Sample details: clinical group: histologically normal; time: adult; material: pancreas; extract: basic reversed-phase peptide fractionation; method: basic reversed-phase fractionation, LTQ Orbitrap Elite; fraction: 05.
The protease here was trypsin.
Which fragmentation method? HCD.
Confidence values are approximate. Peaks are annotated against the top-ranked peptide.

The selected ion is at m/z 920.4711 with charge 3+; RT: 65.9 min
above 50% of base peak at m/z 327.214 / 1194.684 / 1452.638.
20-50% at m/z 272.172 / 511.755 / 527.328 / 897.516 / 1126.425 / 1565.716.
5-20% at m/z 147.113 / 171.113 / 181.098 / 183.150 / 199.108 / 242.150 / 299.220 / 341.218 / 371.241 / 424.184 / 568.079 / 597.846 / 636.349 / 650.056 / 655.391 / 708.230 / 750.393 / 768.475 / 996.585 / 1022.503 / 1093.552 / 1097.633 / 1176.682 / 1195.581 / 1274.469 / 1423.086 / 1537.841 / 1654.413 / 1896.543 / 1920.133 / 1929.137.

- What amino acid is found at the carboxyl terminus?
  R, arginine.

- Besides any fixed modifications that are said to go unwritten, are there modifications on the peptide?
  Yes. Modification entry: deamidation on N6.

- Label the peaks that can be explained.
  272.172 y2; 371.241 y3; 527.328 y5; 655.391 y6; 768.475 y7; 897.516 y8; 996.585 y9; 1097.633 y10; 1194.684 y11; 597.846 y11++; 327.214 b3; 636.349 b6; 750.393 b7; 1022.503 b10; 511.755 b10++; 1452.638 b14; 1565.716 b15; 1176.682 y11-H2O; 299.220 a3; 171.113 internal AV; 181.098 internal PT-H2O; 199.108 internal PT; 242.150 internal LQ; 424.184 internal PPN[+0.9840]N

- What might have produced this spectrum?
  RAVPPN[+0.9840]NSNAAEDDLPTVELQGVVPR
How sure: 95%
Other possibilities: RAVPPNN[+0.9840]SNAAEDDLPTVELQGVVPR, 5%
The peaks do not settle the modification site.

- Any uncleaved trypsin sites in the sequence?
  Missed cleavage count: 1; located after R1.